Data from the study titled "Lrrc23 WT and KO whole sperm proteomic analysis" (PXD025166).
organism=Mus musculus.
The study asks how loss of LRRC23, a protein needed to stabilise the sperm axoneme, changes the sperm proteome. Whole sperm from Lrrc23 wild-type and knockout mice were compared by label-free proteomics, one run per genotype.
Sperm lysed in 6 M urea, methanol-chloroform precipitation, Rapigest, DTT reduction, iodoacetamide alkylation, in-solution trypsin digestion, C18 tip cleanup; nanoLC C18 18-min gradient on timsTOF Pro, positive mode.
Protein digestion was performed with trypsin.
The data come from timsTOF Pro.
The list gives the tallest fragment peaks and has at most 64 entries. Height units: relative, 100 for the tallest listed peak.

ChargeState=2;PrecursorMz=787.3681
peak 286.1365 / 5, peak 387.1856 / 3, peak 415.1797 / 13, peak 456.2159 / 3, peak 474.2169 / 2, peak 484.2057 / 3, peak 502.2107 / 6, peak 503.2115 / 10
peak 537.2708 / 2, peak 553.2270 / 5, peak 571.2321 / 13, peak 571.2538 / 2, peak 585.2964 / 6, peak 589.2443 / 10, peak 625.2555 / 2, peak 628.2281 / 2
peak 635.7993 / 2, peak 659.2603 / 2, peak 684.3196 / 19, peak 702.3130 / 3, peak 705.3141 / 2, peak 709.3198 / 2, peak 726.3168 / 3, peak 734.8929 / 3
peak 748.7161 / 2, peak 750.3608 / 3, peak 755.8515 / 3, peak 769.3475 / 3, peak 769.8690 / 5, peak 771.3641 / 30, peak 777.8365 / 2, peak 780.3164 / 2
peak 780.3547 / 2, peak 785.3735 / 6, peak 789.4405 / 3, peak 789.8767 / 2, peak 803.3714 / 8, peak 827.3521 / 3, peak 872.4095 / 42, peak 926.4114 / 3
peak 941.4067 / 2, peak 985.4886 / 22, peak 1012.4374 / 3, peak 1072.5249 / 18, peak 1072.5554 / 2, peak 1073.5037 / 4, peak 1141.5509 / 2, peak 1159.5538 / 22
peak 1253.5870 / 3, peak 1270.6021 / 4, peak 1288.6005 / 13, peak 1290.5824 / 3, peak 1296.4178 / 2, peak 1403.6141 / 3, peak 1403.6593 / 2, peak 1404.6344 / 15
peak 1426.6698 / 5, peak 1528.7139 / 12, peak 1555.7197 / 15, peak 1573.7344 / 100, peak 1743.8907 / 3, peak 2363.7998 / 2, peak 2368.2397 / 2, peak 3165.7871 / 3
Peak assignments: 286.14 b_2, 387.19 a_3, 415.18 b_3, 474.22 a_4, 484.21 b_4-H2O, 502.21 b_4, 571.23 b_5-H2O, 585.30 y_5, 589.24 b_5, 635.80 y_12-H2O++, 684.32 b_6-H2O, 702.31 y_13++, 705.31 b_13-H2O++, 771.36 y_7, 785.37 b_7-H2O, 803.37 b_7, 872.41 y_8, 985.49 y_9, 1072.52 y_10, 1141.55 y_11-H2O, 1159.55 y_11, 1270.60 y_12-H2O, 1288.60 y_12, 1403.61 y_13, 1573.73 parent
Proposed peptides:
- [Carbamidomethyl]-IDESSLTGESDHVK - 90%
Precursor mass error: -3.2 ppm
Intensity explained: 71%
Bonds covered: 8 of 13
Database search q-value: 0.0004